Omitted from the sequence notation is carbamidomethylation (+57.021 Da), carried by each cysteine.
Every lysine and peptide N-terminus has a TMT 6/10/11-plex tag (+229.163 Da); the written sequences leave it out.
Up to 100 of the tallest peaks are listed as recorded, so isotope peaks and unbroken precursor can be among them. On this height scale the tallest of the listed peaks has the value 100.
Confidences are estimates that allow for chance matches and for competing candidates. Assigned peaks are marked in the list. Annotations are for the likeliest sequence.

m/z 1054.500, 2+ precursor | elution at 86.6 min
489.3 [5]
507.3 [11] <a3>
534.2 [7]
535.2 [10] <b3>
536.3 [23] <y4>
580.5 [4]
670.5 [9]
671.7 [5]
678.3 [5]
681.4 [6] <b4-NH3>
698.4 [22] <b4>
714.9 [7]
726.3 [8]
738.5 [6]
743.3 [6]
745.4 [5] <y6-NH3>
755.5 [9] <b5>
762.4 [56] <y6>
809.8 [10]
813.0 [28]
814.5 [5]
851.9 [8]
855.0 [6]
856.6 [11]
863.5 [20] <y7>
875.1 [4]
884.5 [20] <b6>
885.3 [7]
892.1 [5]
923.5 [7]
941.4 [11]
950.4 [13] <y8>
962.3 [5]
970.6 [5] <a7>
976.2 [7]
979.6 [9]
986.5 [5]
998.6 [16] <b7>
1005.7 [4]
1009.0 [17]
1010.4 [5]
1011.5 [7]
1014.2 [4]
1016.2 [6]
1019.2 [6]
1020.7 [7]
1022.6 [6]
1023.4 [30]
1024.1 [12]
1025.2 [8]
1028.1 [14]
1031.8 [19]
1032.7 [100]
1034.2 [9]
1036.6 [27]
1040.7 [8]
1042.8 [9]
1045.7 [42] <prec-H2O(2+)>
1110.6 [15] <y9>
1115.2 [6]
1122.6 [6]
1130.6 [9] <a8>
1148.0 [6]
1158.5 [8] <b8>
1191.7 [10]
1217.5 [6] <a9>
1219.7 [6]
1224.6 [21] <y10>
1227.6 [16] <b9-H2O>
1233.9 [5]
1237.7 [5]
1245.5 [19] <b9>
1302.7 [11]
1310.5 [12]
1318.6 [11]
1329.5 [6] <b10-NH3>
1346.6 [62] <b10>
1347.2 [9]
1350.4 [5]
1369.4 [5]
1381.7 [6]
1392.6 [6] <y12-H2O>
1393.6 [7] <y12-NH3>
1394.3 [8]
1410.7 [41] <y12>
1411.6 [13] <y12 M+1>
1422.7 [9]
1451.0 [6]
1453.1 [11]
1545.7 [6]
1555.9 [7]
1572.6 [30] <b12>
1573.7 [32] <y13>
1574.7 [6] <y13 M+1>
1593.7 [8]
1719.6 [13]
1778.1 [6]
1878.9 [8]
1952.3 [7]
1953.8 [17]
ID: TGFYGENCSTPEFLTR
Est. probability: 99%
PTMs: only the fixed ones | Molecular formula: C90[13C]4H139N22[15N]O30S | Intensity explained: 44% | Cleavages seen: 9 of 15 | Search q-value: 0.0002 | Protein match: Prostaglandin G/H synthase 2 (PTGS2, P35354) | Protein's organism: Homo sapiens | Neutral mass: 2106.985 Da

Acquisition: Sample organism: Homo sapiens. Sample details: fraction: 2. Digestion protease: trypsin. The peptide ions were fragmented by CID; the mass spectrometer was Orbitrap Fusion Lumos. Fragments were measured at unit resolution, so match them within 0.5 m/z.